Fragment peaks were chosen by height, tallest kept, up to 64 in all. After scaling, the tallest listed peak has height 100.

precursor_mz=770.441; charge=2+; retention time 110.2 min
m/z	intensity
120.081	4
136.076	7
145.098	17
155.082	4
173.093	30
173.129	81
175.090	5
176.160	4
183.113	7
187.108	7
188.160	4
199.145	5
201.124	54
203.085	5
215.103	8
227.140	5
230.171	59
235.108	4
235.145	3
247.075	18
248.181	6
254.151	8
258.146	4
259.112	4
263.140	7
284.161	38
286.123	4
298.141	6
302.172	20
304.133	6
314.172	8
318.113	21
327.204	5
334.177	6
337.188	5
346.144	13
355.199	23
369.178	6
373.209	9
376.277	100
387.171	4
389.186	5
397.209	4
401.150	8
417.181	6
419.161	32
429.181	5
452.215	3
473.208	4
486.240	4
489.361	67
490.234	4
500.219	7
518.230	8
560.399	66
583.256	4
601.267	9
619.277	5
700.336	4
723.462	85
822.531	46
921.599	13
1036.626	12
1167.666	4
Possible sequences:
#1 TVTAMDVVYALK[TMT6plex]: 99%
Theoretical neutral mass: 1538.8581 Da
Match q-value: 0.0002
Annotated peaks:
136.076 → Imm-Y
145.098 → int TA-CO
155.082 → int TA-H2O
173.093 → int TA
173.129 → a2
175.090 → int AM-CO
183.113 → b2-H2O
187.108 → int DV-CO
199.145 → int VV
201.124 → b2
203.085 → int AM
215.103 → int DV
230.171 → cleaved tag
235.108 → int YA
235.145 → int VY-CO
247.075 → int MD
263.140 → int VY
284.161 → b3-H2O
286.123 → int TAM-H2O
302.172 → b3
304.133 → int TAM
314.172 → int DVV
318.113 → int AMD
334.177 → int VYA
346.144 → int MDV
355.199 → b4-H2O
373.209 → b4
376.277 → y1
417.181 → int AMDV
419.161 → int TAMD
486.240 → b5-H2O
489.361 → y2
560.399 → y3
601.267 → b6-H2O
619.277 → b6
700.336 → b7-H2O
723.462 → y4
822.531 → y5
921.599 → y6
1036.626 → y7
1167.666 → y8

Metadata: Derived from Mus musculus. The sample: material: spinal cord, Triton X-100 insoluble fraction; extract: 0.5% Triton X-100 insoluble fraction. Digestion enzyme: trypsin. The experiment used Orbitrap Fusion Lumos as its mass spectrometer.